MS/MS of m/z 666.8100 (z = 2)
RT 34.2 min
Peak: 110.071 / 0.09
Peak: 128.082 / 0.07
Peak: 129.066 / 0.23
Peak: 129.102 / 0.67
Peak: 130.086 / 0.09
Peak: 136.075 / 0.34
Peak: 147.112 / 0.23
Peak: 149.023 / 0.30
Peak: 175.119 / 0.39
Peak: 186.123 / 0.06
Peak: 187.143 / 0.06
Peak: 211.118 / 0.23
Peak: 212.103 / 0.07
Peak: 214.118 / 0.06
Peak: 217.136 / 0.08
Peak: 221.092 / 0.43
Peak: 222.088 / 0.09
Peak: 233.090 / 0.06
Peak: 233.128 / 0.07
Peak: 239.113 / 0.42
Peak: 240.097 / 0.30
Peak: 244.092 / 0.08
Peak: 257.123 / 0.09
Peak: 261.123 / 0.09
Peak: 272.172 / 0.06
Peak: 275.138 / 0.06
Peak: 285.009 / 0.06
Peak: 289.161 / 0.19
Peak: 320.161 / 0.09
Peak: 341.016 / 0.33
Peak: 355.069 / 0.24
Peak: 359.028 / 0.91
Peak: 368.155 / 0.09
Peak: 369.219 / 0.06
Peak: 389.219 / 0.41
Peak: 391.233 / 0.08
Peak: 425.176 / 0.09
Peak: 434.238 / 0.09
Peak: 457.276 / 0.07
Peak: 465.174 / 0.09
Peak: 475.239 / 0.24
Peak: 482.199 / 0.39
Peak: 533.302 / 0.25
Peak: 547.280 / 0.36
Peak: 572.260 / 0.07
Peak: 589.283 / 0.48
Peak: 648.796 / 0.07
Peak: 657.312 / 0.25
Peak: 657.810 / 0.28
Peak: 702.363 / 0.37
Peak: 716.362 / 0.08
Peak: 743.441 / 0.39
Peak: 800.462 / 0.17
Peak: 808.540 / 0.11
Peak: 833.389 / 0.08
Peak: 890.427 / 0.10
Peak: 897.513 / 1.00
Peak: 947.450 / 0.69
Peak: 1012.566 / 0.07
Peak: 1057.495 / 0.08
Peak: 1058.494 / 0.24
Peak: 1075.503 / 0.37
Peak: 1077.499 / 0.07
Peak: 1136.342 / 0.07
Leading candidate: QQQGGMINWNR isolated at M+1
Estimated probability: 90%
Close rivals: nothing close
Calculated monoisotopic mass: 1330.6201 Da; Organism: Homo sapiens; Neutral mass: 1331.605 Da (M+1 peak)
Fragment assignments: y1 (175.12), b2-18 (239.11), b2-17 (240.10), b2 (257.12), y2 (289.16), b3-17 (368.16), b4-17 (425.18), y3 (475.24), b5-17 (482.20), y4-17 (572.26), y4 (589.28), prec-18^2+ (657.31), prec-18^2+ isotope (657.81), y5 (702.36), y7 (890.43), y8 (947.45), y9 (1075.50)

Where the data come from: Species sampled: Homo sapiens. Digestion of the proteins employed trypsin. The fragmentation method was HCD.